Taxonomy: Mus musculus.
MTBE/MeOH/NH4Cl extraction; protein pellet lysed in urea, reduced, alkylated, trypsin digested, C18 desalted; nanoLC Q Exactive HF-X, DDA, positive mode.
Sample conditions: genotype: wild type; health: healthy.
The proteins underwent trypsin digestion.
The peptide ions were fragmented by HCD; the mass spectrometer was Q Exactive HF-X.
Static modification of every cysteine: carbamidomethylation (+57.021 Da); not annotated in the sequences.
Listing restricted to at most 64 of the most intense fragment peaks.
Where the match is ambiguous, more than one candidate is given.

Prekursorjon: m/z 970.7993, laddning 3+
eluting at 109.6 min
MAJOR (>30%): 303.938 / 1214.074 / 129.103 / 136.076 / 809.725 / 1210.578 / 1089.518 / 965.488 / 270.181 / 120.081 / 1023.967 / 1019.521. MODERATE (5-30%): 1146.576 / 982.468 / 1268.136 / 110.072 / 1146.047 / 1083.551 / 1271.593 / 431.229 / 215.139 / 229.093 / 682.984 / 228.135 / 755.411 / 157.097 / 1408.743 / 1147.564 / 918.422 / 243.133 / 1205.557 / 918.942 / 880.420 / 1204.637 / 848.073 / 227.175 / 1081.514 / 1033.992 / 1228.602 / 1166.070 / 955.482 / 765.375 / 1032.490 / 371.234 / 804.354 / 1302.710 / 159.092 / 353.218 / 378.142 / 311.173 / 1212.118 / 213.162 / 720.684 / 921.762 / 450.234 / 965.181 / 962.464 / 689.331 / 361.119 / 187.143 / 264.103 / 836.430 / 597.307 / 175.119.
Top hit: VAHAKEEN[Deamidated]LSMHQMLDQTLLELNNM (90%)
Mods: deamidation on N8
Monoisotopic mass: 2909.3722 Da
Precursor error: +1.3 ppm
Observed mass: 2909.376 Da
Annotated peaks: {"110.072": "H immonium", "264.103": "y2", "361.119": "y3-NH3", "378.142": "y3", "765.375": "b7", "804.354": "b14(2+)", "880.420": "b8", "918.422": "b16(2+)", "982.468": "b17(2+)", "1023.967": "b18-H2O(2+)", "1089.518": "b19(2+)", "1146.047": "b20(2+)", "1210.578": "b21(2+)"}